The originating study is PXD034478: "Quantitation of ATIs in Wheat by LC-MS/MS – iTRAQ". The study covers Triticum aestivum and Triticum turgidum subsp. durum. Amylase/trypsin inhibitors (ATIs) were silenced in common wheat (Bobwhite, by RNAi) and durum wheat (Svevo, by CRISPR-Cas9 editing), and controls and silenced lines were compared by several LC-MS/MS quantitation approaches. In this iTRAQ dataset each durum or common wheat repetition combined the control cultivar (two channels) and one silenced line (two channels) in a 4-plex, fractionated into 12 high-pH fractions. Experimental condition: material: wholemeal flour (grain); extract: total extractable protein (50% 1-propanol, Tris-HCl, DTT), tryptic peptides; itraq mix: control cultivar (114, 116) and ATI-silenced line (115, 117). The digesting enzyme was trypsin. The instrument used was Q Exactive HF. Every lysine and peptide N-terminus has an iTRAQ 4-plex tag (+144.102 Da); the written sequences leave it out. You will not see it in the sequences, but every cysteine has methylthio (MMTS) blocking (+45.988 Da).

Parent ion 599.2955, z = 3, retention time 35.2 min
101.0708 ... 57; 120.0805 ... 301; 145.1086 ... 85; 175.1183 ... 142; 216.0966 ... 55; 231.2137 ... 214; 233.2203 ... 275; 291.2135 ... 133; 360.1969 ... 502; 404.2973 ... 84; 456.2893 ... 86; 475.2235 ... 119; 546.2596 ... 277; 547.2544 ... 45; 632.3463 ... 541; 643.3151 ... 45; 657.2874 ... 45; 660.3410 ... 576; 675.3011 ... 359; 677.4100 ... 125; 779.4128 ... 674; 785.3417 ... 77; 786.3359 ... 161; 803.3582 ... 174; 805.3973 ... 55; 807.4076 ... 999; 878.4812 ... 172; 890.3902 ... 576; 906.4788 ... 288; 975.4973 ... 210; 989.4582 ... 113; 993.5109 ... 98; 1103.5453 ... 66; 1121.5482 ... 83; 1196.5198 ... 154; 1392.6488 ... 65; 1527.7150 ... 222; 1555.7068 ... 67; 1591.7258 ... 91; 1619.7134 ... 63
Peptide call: RCPLFVSQEADGQR, probability 0.99
PTMs: only the fixed ones | Error: +1.1 ppm | Intensity explained: 80% | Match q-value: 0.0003
Explained peaks:
immonium Q 101.07
immonium F 120.08
tag ion 145.11
y1 175.12
SQ internal 216.10
y3 360.20
y4 475.22
y5 546.26
b3 547.25
a4 632.35
b4-NH3 643.32
y6-H2O 657.29
b4 660.34
y6 675.30
a5 779.41
y7-H2O 785.34
y7-NH3 786.34
y7 803.36
b5 807.41
a6 878.48
y8 890.39
b6 906.48
b7-H2O 975.50
y9 989.46
b7 993.51
b8-H2O 1103.55